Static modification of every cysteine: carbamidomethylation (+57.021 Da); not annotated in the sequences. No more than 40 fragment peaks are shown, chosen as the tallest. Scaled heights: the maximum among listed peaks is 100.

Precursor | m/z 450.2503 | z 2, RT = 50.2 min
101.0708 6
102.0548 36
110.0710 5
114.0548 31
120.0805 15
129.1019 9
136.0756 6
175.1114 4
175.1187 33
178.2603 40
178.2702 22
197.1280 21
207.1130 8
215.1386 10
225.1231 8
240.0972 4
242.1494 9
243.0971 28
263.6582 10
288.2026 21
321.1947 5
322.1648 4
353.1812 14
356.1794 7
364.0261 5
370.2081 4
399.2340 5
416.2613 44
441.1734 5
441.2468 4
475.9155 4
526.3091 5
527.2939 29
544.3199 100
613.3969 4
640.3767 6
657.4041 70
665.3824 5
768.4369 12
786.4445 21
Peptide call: (+42.01)-AELQQLR [50%]; else (+42.01)-AEIQQLR [50%]
Assignments for the first candidate:
101.0708 → immonium Q
102.0548 → immonium E
114.0548 → b1
175.1187 → y1
242.1494 → internal LQ
243.0971 → b2
288.2026 → y2
356.1794 → b3
370.2081 → internal LQQ
399.2340 → y3-NH3
416.2613 → y3
441.2468 → precursor-H2O^2+
526.3091 → y4-H2O
527.2939 → y4-NH3
544.3199 → y4
640.3767 → y5-NH3
657.4041 → y5
768.4369 → y6-H2O
786.4445 → y6

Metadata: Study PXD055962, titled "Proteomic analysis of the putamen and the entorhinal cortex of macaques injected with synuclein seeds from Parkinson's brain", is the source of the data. The sample: organism: Papio (baboon). The peptides result from digestion with trypsin. Fragment spectra were generated by HCD and measured on Orbitrap Fusion Lumos.